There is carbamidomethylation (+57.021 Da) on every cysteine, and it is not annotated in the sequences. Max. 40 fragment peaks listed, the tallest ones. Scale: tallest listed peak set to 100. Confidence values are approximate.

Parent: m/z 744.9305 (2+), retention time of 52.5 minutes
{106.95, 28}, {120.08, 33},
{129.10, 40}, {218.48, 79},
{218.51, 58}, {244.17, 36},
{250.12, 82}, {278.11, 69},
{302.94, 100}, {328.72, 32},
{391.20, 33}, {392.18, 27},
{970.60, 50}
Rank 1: NYIQGINLVQAKK (good, 90%)
Modified residues: none | Formula: C67H113N19O19 | Explained intensity: 41% | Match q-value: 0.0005 | Protein: Large ribosomal subunit protein bL12m (MRPL12, P52815) | Protein's organism: Homo sapiens | Measured neutral mass: 1487.846 Da
Annotated peaks:
- 970.60: y9
- 278.11: b2
- 391.20: b3
- 129.10: y1-H2O
- 250.12: a2

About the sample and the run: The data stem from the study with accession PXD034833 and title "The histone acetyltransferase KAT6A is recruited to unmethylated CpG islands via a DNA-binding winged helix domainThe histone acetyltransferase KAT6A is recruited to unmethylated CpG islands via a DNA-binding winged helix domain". Taxonomy: Homo sapiens. Conditions of this sample: strain: HEK293; material: cells; extract: FLAG immunoprecipitation. Protease used: trypsin. Instrument: Q Exactive HF, HCD.